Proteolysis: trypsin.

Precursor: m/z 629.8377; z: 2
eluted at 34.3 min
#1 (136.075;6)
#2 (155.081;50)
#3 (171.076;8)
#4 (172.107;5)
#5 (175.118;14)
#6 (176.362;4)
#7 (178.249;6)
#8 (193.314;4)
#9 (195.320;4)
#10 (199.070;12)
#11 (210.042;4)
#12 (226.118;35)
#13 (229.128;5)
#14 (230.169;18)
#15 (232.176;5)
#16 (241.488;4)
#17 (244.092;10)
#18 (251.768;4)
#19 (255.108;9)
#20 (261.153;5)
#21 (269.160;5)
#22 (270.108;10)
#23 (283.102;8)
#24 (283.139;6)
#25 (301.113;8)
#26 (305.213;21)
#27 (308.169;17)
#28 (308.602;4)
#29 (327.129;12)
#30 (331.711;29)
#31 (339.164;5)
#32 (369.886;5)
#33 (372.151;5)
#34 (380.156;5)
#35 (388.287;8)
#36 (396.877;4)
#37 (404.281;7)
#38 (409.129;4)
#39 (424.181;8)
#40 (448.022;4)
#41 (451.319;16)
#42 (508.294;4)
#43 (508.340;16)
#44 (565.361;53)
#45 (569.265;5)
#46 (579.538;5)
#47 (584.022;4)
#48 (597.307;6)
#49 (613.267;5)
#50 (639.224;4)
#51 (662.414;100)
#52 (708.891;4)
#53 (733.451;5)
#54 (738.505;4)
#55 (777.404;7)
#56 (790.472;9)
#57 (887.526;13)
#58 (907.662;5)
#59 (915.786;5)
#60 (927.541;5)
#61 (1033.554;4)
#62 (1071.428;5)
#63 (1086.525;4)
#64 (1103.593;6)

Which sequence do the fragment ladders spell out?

For the precursor at m/z 629.8377 in charge state 2+, the neutral mass is 1257.661 Da.

y-ion ladder, read starting at the C-terminus, from H2O plus a proton (19.018):
y1 451.319: +432.301 = K(+304.21)
y2 508.340: +57.021 = G
y3 565.361: +57.021 = G
y4 662.414: +97.053 = P
y5 733.451: +71.037 = A
y6 790.472: +57.021 = G
y7 887.526: +97.054 = P
What remains between the final y ion and the whole peptide (MH+)? 371.14 = a gap of unknown composition

Reading from the N-terminal end, the b series starts at a proton (1.007):
b(n) 244.092: +243.085 = possibly D + Q, or E + N, or G + W
b(n) 301.113: +57.021 = G
b(n) 372.151: +71.038 = A

These singly charged ions give only part of the sequence: [243.085]GAPGAPGGK[TMTpro].

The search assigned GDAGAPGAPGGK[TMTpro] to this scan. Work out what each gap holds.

- GDA: calculated 243.086, observed 243.085
Calculated mass 1257.664 Da; observed 1257.661 Da.

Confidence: confident, 99%
Peak assignments: 662.414 = y4, 565.361 = y3, 226.118 = internal GAP, 305.213 = whole tag, 508.340 = y2, 451.319 = y1, 887.526 = y7, 244.092 = b3, 790.472 = y6, 301.113 = b4, 283.102 = b4-H2O, 283.139 = internal GAPG, 733.451 = y5, 372.151 = b5, 508.294 = y9^2+